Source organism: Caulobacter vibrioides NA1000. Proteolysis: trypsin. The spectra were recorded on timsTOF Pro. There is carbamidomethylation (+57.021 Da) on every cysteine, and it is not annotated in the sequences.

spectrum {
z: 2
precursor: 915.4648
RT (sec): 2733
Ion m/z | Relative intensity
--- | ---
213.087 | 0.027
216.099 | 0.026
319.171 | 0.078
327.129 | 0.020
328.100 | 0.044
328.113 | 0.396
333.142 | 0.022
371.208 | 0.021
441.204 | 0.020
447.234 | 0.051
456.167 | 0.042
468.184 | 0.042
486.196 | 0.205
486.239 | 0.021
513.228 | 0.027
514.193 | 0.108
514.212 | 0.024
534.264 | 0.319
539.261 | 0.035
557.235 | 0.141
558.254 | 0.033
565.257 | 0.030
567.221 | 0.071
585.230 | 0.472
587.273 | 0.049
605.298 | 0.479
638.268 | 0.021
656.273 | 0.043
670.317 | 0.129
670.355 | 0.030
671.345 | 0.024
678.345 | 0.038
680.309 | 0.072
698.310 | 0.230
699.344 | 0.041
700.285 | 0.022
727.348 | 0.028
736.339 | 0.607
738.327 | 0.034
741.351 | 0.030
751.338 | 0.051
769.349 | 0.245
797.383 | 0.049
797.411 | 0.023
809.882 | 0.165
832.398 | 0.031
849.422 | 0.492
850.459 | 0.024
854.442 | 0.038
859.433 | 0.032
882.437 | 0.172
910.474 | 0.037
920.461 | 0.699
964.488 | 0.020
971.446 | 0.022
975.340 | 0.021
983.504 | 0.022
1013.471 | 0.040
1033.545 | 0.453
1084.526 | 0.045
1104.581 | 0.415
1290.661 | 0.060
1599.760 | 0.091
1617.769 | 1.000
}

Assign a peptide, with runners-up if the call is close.
IVPDDWALALMASQGSR - 99%

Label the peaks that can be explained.
213.087 -> internal PD, 216.099 -> internal SQ, 319.171 -> y3, 328.113 -> internal PDD, 371.208 -> internal WAL, 447.234 -> y4, 514.193 -> internal PDDW, 534.264 -> y5, 585.230 -> internal PDDWA, 605.298 -> y6, 698.310 -> internal PDDWAL, 736.339 -> y7, 797.383 -> b7, 832.398 -> y8-NH3, 849.422 -> y8, 910.474 -> b8, 920.461 -> y9, 1033.545 -> y10, 1104.581 -> y11, 1290.661 -> y12, 1599.760 -> y15-H2O, 1617.769 -> y15